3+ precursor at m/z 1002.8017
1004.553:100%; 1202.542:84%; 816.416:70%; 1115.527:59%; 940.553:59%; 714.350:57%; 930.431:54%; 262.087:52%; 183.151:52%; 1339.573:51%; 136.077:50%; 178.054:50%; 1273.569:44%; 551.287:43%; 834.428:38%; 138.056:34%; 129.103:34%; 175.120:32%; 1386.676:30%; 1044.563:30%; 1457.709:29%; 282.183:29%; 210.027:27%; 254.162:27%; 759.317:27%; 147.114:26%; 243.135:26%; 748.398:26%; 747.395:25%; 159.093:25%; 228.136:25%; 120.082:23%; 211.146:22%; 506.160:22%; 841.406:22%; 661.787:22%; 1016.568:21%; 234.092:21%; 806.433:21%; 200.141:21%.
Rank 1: TC[+57.0215]EDPRPPNGQSPIALASGQSEYGFAEK
Certainty: good, 90%
PTMs: carbamidomethylation on C2 | Calculated monoisotopic mass: 3005.3825 Da | Cleavages seen: 13 of 27 | Observed mass: 3005.383 Da
Matched peaks: 147.114 = y1 | 551.287 = y5 | 714.350 = y6 | 930.431 = y8 | 1115.527 = y10 | 1202.542 = y11 | 1273.569 = y12 | 1386.676 = y13 | 1457.709 = y14 | 834.428 = y16^2 | 262.087 = b2 | 506.160 = b4 | 759.317 = b6 | 1339.573 = b12 | 129.103 = y1-H2O | 661.787 = b12-NH3^2 | 234.092 = a2 | 183.151 = int(PI-CO) | 211.146 = int(PI) | 254.162 = int(PR) | 282.183 = int(PIA) | 120.082 = imm(F) | 136.077 = imm(Y)

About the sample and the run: This one is from Homo sapiens. Recorded for this sample: strain: Jurkat clone E6-1; material: cells; medium: RPMI-1640 with 10% FBS. The peptides come from proteins digested with trypsin. Measured on Q Exactive. Where isotope peaks gave a fragment's charge, it was converted to its singly charged m/z.